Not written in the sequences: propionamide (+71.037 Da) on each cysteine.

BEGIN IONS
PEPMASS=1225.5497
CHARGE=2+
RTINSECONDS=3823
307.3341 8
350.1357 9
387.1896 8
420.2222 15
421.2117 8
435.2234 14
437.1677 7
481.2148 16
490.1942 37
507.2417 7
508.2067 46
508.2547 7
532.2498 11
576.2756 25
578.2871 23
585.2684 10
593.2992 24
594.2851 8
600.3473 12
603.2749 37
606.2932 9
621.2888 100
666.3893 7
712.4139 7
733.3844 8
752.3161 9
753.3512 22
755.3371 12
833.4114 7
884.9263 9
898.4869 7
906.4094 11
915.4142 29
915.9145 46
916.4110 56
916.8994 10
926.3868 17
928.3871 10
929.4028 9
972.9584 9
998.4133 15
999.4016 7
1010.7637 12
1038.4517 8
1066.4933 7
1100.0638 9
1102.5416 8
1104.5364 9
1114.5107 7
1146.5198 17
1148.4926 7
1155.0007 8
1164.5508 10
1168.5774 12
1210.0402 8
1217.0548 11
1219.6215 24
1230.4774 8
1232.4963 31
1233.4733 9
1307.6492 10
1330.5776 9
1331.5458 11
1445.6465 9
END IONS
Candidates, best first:
1. SAYDALPSTTIVSM(+15.99)ACCASGSTR [fairly high]
Modified residues: oxidation on M14 | Chemical formula: C99H164N28O38S3 | Theoretical neutral mass: 2449.0923 Da | Intensity explained: 51% | Protein: Glycogen debranching enzyme (AGL, P35573) | Residues: 636-658
Fragment annotation: [(350.14, "int. AYD"), (387.19, "int. PSTT"), (420.22, "y4"), (437.17, "b4"), (490.19, "b5-H2O"), (508.21, "b5"), (578.29, "y6"), (603.27, "b6-H2O"), (621.29, "b6"), (906.41, "b9"), (915.41, "y17^2+"), (915.91, "y17^2+ isotope"), (916.41, "y17^2+ 2nd isotope"), (926.39, "y8"), (1102.54, "b11-H2O"), (1146.52, "y21^2+"), (1217.05, "prec-NH3^2+"), (1219.62, "b12"), (1330.58, "y12")]

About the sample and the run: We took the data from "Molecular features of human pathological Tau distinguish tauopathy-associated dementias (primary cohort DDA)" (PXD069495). Taxon: Homo sapiens. Recorded for this sample: material: cerebral cortex; clinical group: Alzheimer disease; extract: sarkosyl-insoluble fraction. The enzyme used for digestion was trypsin. Instrument: timsTOF Pro.